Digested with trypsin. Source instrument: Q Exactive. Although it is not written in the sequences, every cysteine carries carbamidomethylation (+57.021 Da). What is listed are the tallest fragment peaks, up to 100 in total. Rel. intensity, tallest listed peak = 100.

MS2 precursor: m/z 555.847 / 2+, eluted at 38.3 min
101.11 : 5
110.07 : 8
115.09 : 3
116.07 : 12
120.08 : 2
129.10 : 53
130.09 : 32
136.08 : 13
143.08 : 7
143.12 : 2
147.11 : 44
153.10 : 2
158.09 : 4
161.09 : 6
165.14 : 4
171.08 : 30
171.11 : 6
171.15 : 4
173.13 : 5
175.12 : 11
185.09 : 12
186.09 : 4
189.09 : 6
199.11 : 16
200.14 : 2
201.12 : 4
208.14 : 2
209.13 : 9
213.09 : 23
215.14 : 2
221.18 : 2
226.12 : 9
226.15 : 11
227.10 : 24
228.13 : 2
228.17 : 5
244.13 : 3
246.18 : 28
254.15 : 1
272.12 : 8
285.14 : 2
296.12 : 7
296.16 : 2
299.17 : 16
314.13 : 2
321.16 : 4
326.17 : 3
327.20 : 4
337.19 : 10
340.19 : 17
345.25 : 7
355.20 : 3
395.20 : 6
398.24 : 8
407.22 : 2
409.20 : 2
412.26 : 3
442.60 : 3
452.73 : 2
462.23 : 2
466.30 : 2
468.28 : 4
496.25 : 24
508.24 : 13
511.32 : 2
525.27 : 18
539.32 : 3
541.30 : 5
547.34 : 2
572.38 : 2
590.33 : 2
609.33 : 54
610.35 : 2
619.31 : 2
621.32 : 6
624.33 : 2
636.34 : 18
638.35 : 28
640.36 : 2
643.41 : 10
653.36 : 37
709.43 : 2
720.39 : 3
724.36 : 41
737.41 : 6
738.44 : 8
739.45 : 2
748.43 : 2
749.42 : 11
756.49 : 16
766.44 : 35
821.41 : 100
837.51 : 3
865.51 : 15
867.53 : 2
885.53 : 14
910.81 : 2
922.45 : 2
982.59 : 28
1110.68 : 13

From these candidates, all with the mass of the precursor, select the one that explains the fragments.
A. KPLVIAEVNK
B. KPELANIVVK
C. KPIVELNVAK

B.

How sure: 99%
Ions assigned: 129.10: y1-18, 147.11: y1, 653.36: b6, 766.44: b7, 130.09: y1-17, 246.18: y2, 982.59: y9, 638.35: int PELANI, 525.27: int PELAN, 636.34: b6-17, 340.19: int PEL, 299.17: int LAN, 756.49: y7, 865.51: b8, 885.53: y8, 1110.68: parent, 226.15: b2, 749.42: b7-17, 337.19: b3-18, 643.41: y6, 209.13: b2-17, 398.24: int ANIV, 345.25: y3, 228.17: y2-18, 101.11: a1, 468.28: b4, 327.20: a3, 539.32: b5, 837.51: a8, 355.20: b3, 572.38: y5, 511.32: a5, 867.53: y8-18, 208.14: b2-18